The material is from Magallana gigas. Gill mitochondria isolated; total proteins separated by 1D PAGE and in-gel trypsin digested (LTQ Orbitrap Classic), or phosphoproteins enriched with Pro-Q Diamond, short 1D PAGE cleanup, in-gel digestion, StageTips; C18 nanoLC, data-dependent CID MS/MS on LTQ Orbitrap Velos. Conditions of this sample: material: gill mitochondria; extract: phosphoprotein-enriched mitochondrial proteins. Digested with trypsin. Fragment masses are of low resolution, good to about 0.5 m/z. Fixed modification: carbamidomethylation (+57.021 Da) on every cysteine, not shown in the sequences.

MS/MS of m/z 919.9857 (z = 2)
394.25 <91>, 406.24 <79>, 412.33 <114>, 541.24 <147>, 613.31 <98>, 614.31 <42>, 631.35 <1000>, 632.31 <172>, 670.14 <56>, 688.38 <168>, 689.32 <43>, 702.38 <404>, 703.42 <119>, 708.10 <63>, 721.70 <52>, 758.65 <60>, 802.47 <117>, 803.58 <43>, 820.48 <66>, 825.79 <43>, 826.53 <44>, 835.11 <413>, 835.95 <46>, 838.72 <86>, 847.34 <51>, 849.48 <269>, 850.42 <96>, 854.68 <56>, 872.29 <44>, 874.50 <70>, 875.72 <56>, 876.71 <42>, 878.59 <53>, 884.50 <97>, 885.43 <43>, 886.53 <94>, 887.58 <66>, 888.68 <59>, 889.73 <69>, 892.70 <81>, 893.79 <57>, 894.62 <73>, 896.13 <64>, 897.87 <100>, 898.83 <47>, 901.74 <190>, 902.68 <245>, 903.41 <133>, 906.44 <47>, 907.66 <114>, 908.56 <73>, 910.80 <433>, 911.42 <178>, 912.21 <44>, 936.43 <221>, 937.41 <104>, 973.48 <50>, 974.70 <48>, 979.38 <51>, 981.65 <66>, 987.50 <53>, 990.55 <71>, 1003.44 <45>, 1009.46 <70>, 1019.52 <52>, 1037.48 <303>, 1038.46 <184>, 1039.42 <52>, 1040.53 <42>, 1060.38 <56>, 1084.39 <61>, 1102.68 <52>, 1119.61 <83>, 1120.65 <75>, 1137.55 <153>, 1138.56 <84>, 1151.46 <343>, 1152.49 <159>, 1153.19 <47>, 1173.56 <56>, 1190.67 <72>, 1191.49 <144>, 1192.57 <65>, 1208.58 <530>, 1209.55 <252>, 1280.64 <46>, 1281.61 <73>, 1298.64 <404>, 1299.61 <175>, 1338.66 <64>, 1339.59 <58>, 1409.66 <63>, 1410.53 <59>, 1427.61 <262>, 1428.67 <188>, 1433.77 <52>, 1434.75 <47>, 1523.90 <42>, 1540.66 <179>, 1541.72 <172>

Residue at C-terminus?
K = lysine.

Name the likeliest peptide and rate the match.
1. GLKLEFNTSFAPQTGTK | confident

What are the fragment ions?
y_4+ (406.24) | y_6+ +PQ (631.35) | y_7+ +A (702.38) | y_8+ +F (849.48) | y_9+ +S (936.43) | y_10+ +T (1037.48) | y_11+ +N (1151.46) | y_12+ +F (1298.64) | y_13+ +E (1427.61) | y_14+ +L (1540.66) | y_15++ +K (835.11) | b_4+ (412.33) | b_5+ +E (541.24) | b_6+ +F (688.38) | b_7+ +N (802.47) | b_8+ +T (903.41) | b_9+ +S (990.55) | b_10+ +F (1137.55) | b_11+ +A (1208.58) | b_13+ +PQ (1433.77) | y_6-H2O+ (613.31) | y_10-H2O+ (1019.52) | y_12-H2O+ (1280.64) | y_12-NH3+ (1281.61) | y_13-H2O+ (1409.66) | b_4-H2O+ (394.25) | b_9-NH3+ (973.48) | b_10-H2O+ (1119.61) | b_11-H2O+ (1190.67) | b_11-NH3+ (1191.49) | parent-H2O++ (910.80) | y_6+ M+1 (632.31) | b_6+ M+1 (689.32) | y_7+ M+1 (703.42) | b_7+ M+1 (803.58) | y_8+ M+1 (850.42) | y_9+ M+1 (937.41) | y_10+ M+1 (1038.46) | b_10+ M+1 (1138.56) | y_11+ M+1 (1152.49) | b_11-NH3+ M+1 (1192.57) | b_11+ M+1 (1209.55) | y_12+ M+1 (1299.61) | y_13+ M+1 (1428.67) | b_13+ M+1 (1434.75) | y_14+ M+1 (1541.72)

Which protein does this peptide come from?
Voltage-dependent anion-selective channel protein 2 (CGI_10008722, K1QXY2), residues 128 to 144; the same sequence is also encoded elsewhere (other genes: 1).